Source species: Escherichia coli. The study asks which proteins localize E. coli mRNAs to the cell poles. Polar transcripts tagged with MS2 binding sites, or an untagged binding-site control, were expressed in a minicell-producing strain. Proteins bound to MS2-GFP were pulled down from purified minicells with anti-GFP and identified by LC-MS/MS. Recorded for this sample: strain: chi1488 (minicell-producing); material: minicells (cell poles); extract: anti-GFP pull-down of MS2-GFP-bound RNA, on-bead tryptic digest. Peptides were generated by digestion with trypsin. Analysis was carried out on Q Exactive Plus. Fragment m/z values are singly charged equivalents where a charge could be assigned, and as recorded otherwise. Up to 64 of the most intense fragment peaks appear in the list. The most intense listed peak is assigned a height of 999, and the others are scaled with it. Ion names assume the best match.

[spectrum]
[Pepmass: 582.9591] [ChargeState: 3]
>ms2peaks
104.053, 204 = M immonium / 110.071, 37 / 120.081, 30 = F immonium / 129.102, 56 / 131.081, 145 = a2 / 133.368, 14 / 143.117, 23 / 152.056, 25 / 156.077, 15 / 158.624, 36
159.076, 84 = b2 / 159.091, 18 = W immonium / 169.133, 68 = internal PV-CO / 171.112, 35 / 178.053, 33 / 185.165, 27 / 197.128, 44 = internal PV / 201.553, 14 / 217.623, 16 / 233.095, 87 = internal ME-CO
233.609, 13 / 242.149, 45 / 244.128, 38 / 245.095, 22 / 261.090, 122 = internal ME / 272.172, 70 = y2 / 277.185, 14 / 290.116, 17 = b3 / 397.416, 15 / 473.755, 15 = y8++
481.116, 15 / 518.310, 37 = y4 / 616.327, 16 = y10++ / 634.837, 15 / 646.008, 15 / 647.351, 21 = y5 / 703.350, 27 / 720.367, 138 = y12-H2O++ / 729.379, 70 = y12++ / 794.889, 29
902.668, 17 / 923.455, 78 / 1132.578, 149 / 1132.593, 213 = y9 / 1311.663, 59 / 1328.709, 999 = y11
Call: SAMEPVWNGKEFVPR (confident, 99%)
Mods: none
Elemental formula: C79H119N21O22S
Precursor mass error: -0.3 ppm
Share of listed intensity explained: 73%
Backbone bonds with an ion: 9 of 14
Protein: Dihydrolipoyllysine-residue acetyltransferase component of pyruvate dehydrogenase complex (aceF, P06959)
Neutral mass: 1745.855 Da
Residues whose order the peaks leave open: S1-A2, N8-K10, F12-V13, P14-R15